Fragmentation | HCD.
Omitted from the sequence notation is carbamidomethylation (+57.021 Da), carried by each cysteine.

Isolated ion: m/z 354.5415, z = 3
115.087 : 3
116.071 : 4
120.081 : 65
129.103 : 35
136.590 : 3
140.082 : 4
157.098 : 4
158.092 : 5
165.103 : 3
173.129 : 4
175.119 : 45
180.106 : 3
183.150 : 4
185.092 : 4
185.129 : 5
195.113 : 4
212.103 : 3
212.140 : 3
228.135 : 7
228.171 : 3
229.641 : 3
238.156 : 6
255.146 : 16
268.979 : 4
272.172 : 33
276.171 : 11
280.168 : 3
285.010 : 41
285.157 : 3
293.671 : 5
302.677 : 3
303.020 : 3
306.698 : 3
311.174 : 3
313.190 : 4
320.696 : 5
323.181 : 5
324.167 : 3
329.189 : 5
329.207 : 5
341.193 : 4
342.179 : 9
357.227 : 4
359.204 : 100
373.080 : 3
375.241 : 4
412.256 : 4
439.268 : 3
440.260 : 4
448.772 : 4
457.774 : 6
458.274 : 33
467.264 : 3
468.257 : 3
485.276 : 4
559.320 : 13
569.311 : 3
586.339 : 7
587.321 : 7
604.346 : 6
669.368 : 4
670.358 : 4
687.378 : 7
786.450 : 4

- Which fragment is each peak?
    120.081 imm(F)
  136.590 y2^2
  157.098 SP-28 internal
  158.092 y1-17
  175.119 y1
  180.106 y3^2
  185.092 SP internal
  228.135 VQ internal
  228.171 KV internal
  229.641 y4^2
  255.146 y2-17
  272.172 y2
  276.171 b2
  293.671 b5-18^2
  302.677 b5^2
  341.193 y3-18
  342.179 y3-17
  357.227 b3-18
  359.204 y3
  375.241 b3
  440.260 y4-18
  448.772 y8-18^2
  457.774 y8^2
  458.274 y4
  559.320 y5
  586.339 b5-18
  587.321 b5-17
  604.346 b5
  669.368 y6-18
  670.358 y6-17
  687.378 y6
  786.450 y7

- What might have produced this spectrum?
  FKVQTVSPR, probability 99%

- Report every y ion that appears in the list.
  y1, y2, y3, y4, y5, y6, y7 and y8.

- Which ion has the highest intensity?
  What appears at m/z 359.204 is y3, namely the last 3 residues (SPR), charge 1+.